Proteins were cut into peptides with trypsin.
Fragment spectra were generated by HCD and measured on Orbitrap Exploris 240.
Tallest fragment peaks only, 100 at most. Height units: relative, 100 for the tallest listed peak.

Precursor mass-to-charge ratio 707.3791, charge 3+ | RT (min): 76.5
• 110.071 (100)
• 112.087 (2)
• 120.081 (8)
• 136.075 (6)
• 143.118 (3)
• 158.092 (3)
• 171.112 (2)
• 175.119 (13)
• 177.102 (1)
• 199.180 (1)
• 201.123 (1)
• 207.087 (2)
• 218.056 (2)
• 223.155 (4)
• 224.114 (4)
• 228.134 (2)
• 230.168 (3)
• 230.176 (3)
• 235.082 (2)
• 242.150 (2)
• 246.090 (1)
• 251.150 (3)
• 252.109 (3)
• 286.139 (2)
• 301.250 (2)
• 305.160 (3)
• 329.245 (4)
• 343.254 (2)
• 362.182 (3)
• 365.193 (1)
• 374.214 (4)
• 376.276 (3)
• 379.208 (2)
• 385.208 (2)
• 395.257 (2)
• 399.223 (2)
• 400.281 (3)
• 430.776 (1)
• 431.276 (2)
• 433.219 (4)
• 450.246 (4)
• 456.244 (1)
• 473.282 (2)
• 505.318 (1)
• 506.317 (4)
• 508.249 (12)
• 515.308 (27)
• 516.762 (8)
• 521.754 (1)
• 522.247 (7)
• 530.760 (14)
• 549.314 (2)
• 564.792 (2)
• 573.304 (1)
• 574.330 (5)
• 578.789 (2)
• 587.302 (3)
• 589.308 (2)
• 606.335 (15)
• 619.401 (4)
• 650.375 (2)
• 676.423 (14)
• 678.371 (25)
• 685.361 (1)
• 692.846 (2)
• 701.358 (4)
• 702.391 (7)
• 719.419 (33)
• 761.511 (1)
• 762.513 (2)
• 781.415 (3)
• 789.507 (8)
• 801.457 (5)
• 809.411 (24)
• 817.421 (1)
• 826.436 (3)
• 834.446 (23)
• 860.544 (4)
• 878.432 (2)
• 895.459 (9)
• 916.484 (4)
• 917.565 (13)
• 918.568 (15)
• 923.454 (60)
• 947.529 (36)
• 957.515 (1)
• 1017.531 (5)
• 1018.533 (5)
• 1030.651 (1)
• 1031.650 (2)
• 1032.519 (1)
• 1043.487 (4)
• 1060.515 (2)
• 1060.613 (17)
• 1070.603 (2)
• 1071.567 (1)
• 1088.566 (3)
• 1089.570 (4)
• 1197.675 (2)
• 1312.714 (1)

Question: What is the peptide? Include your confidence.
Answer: (+229.16)-VADYMNHLIDIGVAGFR
Match probability: 99%
Could also be: none

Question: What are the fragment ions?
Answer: imm H at 110.071 | imm R-17 at 112.087 | imm F at 120.081 | imm Y at 136.075 | int IG-28 at 143.118 | y1-17 at 158.092 | int IG at 171.112 | y1 at 175.119 | int HL-28 at 223.155 | int NH-28 at 224.114 | int GVA at 228.134 | int MN at 246.090 | int HL at 251.150 | int NH at 252.109 | int DIG at 286.139 | y2-17 at 305.160 | b1 at 329.245 | y3-17 at 362.182 | int NHL at 365.193 | y3 at 379.208 | int DIGV at 385.208 | int IDIG at 399.223 | b2 at 400.281 | y4-17 at 433.219 | y4 at 450.246 | b3 at 515.308 | b7-18^2 at 521.754 | b7-17^2 at 522.247 | b7^2 at 530.760 | y5 at 549.314 | b8-17^2 at 578.789 | b8^2 at 587.302 | y6-17 at 589.308 | y6 at 606.335 | a4 at 650.375 | b4 at 678.371 | b10-17^2 at 692.846 | b10^2 at 701.358 | y7-17 at 702.391 | y7 at 719.419 | a5 at 781.415 | b5 at 809.411 | y8-17 at 817.421 | y8 at 834.446 | a6 at 895.459 | b6 at 923.454 | y9 at 947.529 | a7 at 1032.519 | b7-17 at 1043.487 | b7 at 1060.515 | y10 at 1060.613 | y11 at 1197.675
Probably co-isolated: (+229.16)-LYIGLAGLATDVQTVAQR (3+), giving y3 at 374.214 | y4 at 473.282 | b2 at 506.317 | y5 at 574.330 | b3 at 619.401 | b4 at 676.423 | b5 at 789.507 | y7 at 801.457 | b6 at 860.544 | y8 at 916.484 | b7 at 917.565 | y9 at 1017.531 | b8 at 1030.651 | y10 at 1088.566